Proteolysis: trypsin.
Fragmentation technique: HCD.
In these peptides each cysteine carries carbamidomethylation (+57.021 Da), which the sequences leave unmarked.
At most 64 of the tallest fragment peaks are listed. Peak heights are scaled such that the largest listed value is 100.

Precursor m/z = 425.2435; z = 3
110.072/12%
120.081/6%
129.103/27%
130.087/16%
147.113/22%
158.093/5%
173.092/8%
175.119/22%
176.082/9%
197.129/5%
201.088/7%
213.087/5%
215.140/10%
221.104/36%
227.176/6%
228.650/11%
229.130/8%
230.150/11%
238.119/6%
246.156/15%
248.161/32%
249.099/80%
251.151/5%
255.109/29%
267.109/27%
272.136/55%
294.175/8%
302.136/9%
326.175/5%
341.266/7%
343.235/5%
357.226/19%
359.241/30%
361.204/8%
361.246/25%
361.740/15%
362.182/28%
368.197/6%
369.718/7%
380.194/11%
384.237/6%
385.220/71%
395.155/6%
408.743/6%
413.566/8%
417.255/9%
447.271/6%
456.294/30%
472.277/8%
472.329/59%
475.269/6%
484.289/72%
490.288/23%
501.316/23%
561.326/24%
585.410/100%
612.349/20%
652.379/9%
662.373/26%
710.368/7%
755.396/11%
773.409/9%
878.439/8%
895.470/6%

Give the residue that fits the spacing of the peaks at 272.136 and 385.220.
The step is 113.084; leucine or isoleucine (L/I) has residue mass 113.084 and matches it.

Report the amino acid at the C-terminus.
Lysine, i.e. K.

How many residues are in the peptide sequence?
A total of 11 residues.

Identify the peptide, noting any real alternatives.
N[+0.9840]RLVQTAELTK (firm, 99%)

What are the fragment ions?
[(147.11, "y1"), (248.16, "y2"), (361.25, "y3"), (490.29, "y4"), (561.33, "y5"), (662.37, "y6"), (272.14, "b2"), (385.22, "b3"), (484.29, "b4"), (612.35, "b5"), (129.10, "y1-H2O"), (130.09, "y1-NH3"), (230.15, "y2-H2O"), (343.24, "y3-H2O"), (472.28, "y4-H2O"), (773.41, "y7-NH3"), (255.11, "b2-NH3"), (368.20, "b3-NH3"), (895.47, "b8-H2O"), (357.23, "a3"), (456.29, "a4"), (302.14, "TAE internal")]